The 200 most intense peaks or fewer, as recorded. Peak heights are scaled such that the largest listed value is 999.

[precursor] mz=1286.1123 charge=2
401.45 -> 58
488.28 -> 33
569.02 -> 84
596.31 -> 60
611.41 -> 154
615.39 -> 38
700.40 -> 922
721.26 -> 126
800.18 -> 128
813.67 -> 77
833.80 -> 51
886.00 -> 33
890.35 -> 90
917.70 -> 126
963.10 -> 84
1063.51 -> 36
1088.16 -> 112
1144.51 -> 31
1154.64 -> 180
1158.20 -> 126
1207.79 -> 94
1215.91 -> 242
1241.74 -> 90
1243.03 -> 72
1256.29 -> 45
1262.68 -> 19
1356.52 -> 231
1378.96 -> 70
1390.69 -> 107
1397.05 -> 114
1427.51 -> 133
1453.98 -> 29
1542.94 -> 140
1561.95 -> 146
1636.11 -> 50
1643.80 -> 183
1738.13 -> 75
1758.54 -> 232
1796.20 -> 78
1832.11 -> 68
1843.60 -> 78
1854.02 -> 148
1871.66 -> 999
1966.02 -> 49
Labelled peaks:
m/z 401.45: y3 +LIR
m/z 700.40: y6 +PTT
m/z 813.67: y7 +I
m/z 1144.51: y10 +DTD
m/z 1215.91: y11 +A
m/z 1966.02: y17
m/z 721.26: b6
m/z 1356.52: b11
m/z 1427.51: b12 +A
m/z 1643.80: b14 +DT
m/z 1758.54: b15 +D
m/z 1871.66: b16 +I
Best match: [Delta:H(2)C(2)]-M[Oxidation]AYVVDLDDEYADTDIPTTLIR - 90%
Modifications: an acetaldehyde adduct on the N-terminus and oxidation on M1; Calculated mass: 2570.2098 Da; Precursor error: +0.1 ppm; Matched intensity: 54%; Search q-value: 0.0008; Neutral mass: 2570.210 Da; Stretches of unproven order: M1-V5, L7-Y11, D13-T14, P17-T19, L20-R22

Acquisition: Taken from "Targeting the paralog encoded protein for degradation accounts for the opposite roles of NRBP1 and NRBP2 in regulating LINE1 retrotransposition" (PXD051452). Taxonomy: Homo sapiens. The sample: strain: MCF-7; material: cells; extract: immunoprecipitate, in-gel trypsin digest. The proteins underwent trypsin digestion. Fragment masses are of low resolution, good to about 0.5 m/z.